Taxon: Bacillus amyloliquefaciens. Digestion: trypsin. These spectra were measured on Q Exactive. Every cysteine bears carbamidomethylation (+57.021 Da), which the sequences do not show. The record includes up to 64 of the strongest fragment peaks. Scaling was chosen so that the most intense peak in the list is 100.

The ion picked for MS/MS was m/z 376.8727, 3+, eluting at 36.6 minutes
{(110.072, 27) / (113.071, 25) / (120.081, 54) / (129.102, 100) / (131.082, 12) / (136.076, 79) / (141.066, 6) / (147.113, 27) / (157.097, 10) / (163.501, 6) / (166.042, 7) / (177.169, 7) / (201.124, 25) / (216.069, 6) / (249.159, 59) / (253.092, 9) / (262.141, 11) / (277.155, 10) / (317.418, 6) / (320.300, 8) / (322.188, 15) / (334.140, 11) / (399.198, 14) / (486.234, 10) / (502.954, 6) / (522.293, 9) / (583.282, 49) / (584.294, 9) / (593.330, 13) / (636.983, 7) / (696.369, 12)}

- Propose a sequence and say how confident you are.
  GVIYLPSHDK
Estimated confidence: secure, 99%

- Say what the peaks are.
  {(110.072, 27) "immonium H" / (113.071, 25) "unassigned" / (120.081, 54) "unassigned" / (129.102, 100) "a2" / (131.082, 12) "unassigned" / (136.076, 79) "immonium Y" / (141.066, 6) "unassigned" / (147.113, 27) "y1" / (157.097, 10) "b2" / (163.501, 6) "unassigned" / (166.042, 7) "unassigned" / (177.169, 7) "unassigned" / (201.124, 25) "unassigned" / (216.069, 6) "unassigned" / (249.159, 59) "internal-IY-CO" / (253.092, 9) "internal-HD" / (262.141, 11) "y2" / (277.155, 10) "internal-IY" / (317.418, 6) "unassigned" / (320.300, 8) "unassigned" / (322.188, 15) "unassigned" / (334.140, 11) "unassigned" / (399.198, 14) "y3" / (486.234, 10) "y4" / (502.954, 6) "unassigned" / (522.293, 9) "unassigned" / (583.282, 49) "y5" / (584.294, 9) "unassigned" / (593.330, 13) "unassigned" / (636.983, 7) "unassigned" / (696.369, 12) "y6"}

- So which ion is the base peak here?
  m/z 129.102 is due to a2, that is, the first 2 residues (GV), charge 1+, minus CO.

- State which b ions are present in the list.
  b2.